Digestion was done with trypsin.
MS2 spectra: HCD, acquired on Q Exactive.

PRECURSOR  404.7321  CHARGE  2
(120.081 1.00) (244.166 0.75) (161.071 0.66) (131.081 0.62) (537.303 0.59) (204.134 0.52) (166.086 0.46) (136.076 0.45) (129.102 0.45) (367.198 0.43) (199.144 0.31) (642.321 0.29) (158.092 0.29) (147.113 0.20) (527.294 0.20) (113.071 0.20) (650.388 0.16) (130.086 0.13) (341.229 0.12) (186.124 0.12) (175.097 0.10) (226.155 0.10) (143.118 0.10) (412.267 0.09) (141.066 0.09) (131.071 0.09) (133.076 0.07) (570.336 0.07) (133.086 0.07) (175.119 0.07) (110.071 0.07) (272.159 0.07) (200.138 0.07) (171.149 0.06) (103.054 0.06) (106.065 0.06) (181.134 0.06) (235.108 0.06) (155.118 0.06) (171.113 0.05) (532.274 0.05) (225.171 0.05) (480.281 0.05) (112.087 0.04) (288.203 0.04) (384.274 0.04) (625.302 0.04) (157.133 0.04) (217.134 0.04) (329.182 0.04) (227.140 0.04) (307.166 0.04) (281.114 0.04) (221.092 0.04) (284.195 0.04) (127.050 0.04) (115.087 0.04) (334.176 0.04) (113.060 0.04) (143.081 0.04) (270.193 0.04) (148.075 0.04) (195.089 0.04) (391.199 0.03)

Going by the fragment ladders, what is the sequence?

A precursor at m/z 404.7321 with charge 2+ means a neutral mass of 807.450 Da.

The y-ion series, read from the C-terminus, with a start of 19.018 (water plus a proton):
y1 147.113: +128.095 = K
y2 204.134: +57.021 = G
y3 367.198: +163.064 = Y
y4 480.281: +113.083 = L/I
y5 537.303: +57.022 = G
y6 650.388: +113.085 = L/I
Intact peptide (MH+) less the final y ion: 158.07 = T with the terminal +57.02

From the N-terminus, the b series, with one proton (1.007) as its origin:
b 272.159: +271.152 = a stretch of undetermined residues
b 329.182: +57.023 = G

The match is the peptide (+57.02)-TLGLYGK. Its calculated mass is 807.449 Da. The mass differences alone cannot distinguish L from I.

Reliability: 0.85
Fragment annotation: 129.102 = y1-H2O, 130.086 = y1-NH3, 131.081 = a1, 136.076 = imm Y, 147.113 = y1, 186.124 = y2-H2O, 204.134 = y2, 244.166 = a2, 272.159 = b2, 284.195 = internal LGL, 329.182 = b3, 334.176 = internal GLY, 367.198 = y3, 391.199 = internal GLYG, 480.281 = y4, 537.303 = y5, 650.388 = y6